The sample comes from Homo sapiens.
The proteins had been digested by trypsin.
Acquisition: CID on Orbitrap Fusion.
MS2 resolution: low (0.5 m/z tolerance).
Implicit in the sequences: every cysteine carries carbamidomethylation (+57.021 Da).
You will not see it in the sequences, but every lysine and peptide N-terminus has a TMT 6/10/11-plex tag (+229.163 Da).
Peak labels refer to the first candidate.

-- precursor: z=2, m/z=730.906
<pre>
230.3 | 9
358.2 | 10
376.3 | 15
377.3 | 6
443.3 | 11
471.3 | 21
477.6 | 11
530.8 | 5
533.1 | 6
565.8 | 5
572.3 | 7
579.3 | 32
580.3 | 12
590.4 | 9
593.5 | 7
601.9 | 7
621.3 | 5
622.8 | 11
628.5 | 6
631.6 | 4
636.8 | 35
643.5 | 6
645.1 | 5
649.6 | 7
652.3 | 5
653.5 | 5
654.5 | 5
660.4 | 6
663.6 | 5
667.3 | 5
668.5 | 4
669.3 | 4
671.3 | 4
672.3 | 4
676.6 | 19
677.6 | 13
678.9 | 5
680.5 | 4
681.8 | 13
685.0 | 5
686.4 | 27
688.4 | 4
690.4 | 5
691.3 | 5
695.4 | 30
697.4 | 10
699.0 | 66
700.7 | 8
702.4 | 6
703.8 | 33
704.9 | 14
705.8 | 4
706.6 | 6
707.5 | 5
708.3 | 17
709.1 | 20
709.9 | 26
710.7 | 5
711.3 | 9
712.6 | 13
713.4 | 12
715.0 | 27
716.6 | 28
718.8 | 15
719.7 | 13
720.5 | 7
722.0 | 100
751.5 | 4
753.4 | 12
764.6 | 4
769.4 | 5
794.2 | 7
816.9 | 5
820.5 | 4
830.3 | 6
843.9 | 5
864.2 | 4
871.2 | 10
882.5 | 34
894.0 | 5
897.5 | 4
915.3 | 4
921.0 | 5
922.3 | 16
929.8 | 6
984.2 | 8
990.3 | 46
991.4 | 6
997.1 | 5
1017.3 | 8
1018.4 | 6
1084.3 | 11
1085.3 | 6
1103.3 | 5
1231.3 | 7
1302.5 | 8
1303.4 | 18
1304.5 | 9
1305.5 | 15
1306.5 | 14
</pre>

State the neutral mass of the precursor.
Applying (m/z − 1.00728) × 2 yields 1459.797 Da.

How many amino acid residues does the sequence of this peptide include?
Peptide length = 8 residues.

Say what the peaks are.
* 376.3 = y1 +K
* 590.4 = y3 +LT
* 753.4 = y4 +Y
* 882.5 = y5 +E
* 1084.3 = y7 +SD
* 579.3 = b3 +FSD
* 708.3 = b4 +E
* 871.2 = b5 +Y
* 358.2 = y1-H2O
* 690.4 = b4-H2O
* 722.0 = precursor-H2O^2
* 580.3 = b3 13C
* 1085.3 = y7 13C

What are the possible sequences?
FSDEYLTK, 99%

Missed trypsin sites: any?
No missed cleavages.

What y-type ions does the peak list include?
y1, y3, y4, y5 and y7.

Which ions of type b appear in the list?
b3, b4 and b5.

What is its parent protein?
Methyl-CpG-binding domain protein 4 (MBD4, O95243), residues 519 to 526.